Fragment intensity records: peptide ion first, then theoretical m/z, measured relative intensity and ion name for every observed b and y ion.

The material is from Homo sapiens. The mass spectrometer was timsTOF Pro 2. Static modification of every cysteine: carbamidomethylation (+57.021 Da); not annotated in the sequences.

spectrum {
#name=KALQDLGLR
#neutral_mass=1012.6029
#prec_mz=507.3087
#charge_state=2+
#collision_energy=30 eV
质荷比	相对强度 [%]	归属
288.203	9	y2
313.223	9	b3
345.224	10	y3
441.282	7	b4
458.309	41	y4
556.309	12	b5
573.336	39	y5
669.393	4	b6
701.394	22	y6
726.414	8	b7
814.478	100	y7
839.499	5	b8
885.515	83	y8
}

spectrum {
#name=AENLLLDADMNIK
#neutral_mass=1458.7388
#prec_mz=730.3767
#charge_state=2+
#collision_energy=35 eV
质荷比	相对强度 [%]	归属
201.087	18	b2
315.130	32	b3
374.240	17	y3
428.214	39	b4
505.280	16	y4
541.298	63	b5
620.307	68	y5
654.382	22	b6
691.344	61	y6
769.409	17	b7
806.371	28	y7
840.446	8	b8
919.455	100	y8
955.473	3	b9
1032.539	42	y9
1145.623	10	y10
1259.666	14	y11
1313.641	7	b12
}

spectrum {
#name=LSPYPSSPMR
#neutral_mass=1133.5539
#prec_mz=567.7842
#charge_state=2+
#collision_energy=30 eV
质荷比	相对强度 [%]	归属
403.212	5	y3
461.239	9	b4
490.244	3	y4
558.292	1	b5
577.276	8	y5
674.329	100	y6
837.392	4	y7
934.445	15	y8
1021.477	5	y9
}

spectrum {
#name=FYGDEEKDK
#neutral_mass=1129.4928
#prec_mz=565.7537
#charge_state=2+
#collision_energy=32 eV
质荷比	相对强度 [%]	归属
262.140	3	y2
311.139	7	b2
368.160	2	b3
390.235	5	y3
483.187	3	b4
519.277	6	y4
612.230	2	b5
648.320	9	y5
741.273	1	b6
763.347	10	y6
820.368	100	y7
869.368	1	b7
983.432	33	y8
984.395	3	b8
}

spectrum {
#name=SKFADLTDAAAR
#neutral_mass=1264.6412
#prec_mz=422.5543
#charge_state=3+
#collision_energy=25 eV
质荷比	相对强度 [%]	归属
246.156	9	y2
317.193	18	y3
331.679	7	b6 2+
359.198	4	y7 2+
363.203	5	b3
388.230	31	y4
434.240	7	b4
503.257	100	y5
549.267	25	b5
604.305	24	y6
662.351	20	b6
717.389	8	y7
763.398	7	b7
832.416	4	y8
878.425	7	b8
903.453	10	y9
949.463	3	b9
}

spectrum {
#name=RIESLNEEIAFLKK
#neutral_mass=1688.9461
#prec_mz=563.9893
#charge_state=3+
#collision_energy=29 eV
质荷比	相对强度 [%]	归属
268.184	50	y4 2+
270.192	5	b2
275.208	25	y2
357.201	42	b6 2+
360.244	44	y6 2+
388.292	86	y3
399.235	43	b3
421.722	69	b7 2+
486.243	39	b8 2+
486.267	70	b4
489.287	26	y8 2+
535.360	63	y4
542.785	16	b9 2+
546.308	35	y9 2+
578.304	20	b10 2+
599.351	46	b5
602.850	58	y10 2+
606.397	84	y5
646.366	38	y11 2+
708.380	29	b12 2+
710.888	27	y12 2+
713.394	77	b6
719.481	82	y6
767.430	41	y13 2+
842.437	100	b7
848.524	46	y7
971.479	68	b8
977.567	38	y8
1084.563	23	b9
1091.609	33	y9
1155.600	21	b10
1204.694	12	y10
1302.669	14	b11
1415.753	24	b12
}

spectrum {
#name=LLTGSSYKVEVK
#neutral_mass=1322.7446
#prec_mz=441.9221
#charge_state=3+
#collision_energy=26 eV
质荷比	相对强度 [%]	归属
246.181	21	y2
375.224	19	y3
426.745	21	y7 2+
470.261	26	y8 2+
474.292	18	y4
475.271	9	b9 2+
498.772	28	y9 2+
549.295	100	y10 2+
589.327	24	b11 2+
602.387	18	y5
605.838	40	y11 2+
722.372	10	b7
765.451	22	y6
852.483	24	y7
939.515	15	y8
996.536	36	y9
1097.584	8	y10
}

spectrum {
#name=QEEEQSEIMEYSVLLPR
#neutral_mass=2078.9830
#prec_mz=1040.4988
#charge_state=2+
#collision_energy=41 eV
质荷比	相对强度 [%]	归属
272.172	42	y2
385.256	68	y3
387.151	100	b3
498.340	58	y4
516.194	91	b4
597.408	71	y5
644.252	10	b5
684.440	75	y6
731.284	11	b6
847.504	70	y7
860.327	44	b7
976.546	23	y8
1104.451	43	b9
1107.587	54	y9
1220.671	26	y10
1233.494	35	b10
1349.713	22	y11
1396.557	50	b11
1436.745	38	y12
1582.658	11	b13
}